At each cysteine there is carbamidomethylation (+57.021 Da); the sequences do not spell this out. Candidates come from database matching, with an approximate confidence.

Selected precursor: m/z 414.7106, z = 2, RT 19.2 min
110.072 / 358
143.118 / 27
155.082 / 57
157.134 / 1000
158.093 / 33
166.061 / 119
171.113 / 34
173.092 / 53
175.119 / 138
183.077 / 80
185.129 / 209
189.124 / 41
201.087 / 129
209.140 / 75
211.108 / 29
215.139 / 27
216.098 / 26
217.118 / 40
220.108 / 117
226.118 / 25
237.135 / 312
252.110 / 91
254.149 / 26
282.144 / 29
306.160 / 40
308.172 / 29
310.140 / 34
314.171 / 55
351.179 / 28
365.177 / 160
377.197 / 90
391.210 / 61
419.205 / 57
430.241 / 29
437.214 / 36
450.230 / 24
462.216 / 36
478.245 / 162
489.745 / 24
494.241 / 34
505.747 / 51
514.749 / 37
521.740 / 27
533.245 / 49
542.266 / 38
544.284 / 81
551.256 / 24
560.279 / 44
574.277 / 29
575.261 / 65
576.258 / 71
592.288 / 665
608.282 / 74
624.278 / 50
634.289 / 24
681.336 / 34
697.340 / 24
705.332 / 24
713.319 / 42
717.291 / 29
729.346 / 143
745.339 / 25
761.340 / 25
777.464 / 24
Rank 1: VHNTAMR (99%)
Theoretical neutral mass: 827.4072 Da
Mass error: -0.7 ppm
Cleavages seen: 6 of 6
From protein: NCK-interacting protein with SH3 domain (NCKIPSD, Q9NZQ3)
Location: 74-80
Precursor neutral mass: 827.407 Da
Order not shown by the fragments: none
Assigned peaks:
175.119	y1
306.160	y2
377.197	y3
478.245	y4
592.288	y5
729.346	y6
365.177	y6²⁺
237.135	b2
351.179	b3
158.093	y1-NH3
574.277	y5-H2O
575.261	y5-NH3
209.140	a2
155.082	int. TA-H2O
173.092	int. TA
216.098	int. NT
252.110	int. HN
110.072	Imm-H

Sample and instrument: Sample origin: Homo sapiens. MS/MS fragmentation: HCD.